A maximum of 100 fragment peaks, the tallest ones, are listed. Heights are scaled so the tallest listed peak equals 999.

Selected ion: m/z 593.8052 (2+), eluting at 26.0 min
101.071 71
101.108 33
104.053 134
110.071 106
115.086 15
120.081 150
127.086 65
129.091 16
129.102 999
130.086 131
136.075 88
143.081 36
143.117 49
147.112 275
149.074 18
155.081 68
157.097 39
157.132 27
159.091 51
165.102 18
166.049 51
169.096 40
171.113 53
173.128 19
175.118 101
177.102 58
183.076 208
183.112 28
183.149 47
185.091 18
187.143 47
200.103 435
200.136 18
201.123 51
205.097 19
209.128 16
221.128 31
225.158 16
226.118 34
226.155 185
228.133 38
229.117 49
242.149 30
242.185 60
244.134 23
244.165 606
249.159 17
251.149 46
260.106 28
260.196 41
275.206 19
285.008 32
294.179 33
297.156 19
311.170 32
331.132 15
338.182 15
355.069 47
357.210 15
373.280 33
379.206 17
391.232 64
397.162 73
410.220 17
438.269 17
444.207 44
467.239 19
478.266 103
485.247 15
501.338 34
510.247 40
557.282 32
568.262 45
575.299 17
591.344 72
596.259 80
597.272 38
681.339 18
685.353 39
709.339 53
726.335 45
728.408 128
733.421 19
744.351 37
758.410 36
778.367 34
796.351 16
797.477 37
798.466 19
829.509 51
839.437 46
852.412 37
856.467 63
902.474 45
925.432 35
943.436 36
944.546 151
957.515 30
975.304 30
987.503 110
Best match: AQMQHISFPK
Conf.: firm, 99%
Modified residues: none | Molecular formula: C53H83N15O14S | Mass error: -0.5 ppm | Share of listed intensity explained: 66% | Cleavages seen: 8 of 9 | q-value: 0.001
Annotation: 147.112 (y(1)); 244.165 (y(2)); 391.232 (y(3)); 478.266 (y(4)); 591.344 (y(5)); 728.408 (y(6)); 856.467 (y(7)); 987.503 (y(8)); 200.103 (b(2)); 596.259 (b(5)); 709.339 (b(6)); 943.436 (b(8)); 129.102 (y(1)-H2O); 130.086 (y(1)-NH3); 226.155 (y(2)-H2O); 839.437 (y(7)-NH3); 485.247 (y(8)-H2O^2); 183.076 (b(2)-NH3); 778.367 (b(7)-H2O); 925.432 (b(8)-H2O); 568.262 (a(5)); 173.128 (internal IS-CO); 183.112 (internal IS-H2O); 201.123 (internal IS); 251.149 (internal HI); 260.106 (internal QM); 338.182 (internal HIS); 379.206 (internal QHI); 397.162 (internal MQH); 510.247 (internal MQHI); 101.071 (imm(Q)); 101.108 (imm(K)); 104.053 (imm(M)); 110.071 (imm(H)); 120.081 (imm(F))

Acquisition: Sample source (organism): Prorocentrum donghaiense. Experimental condition: material: cells (field phytoplankton); setting: coastal sea, dinoflagellate bloom area; extract: tryptic peptides, high-pH reversed-phase fraction. Proteolysis was carried out with trypsin. The instrument was Q Exactive HF, and the fragmentation method was HCD.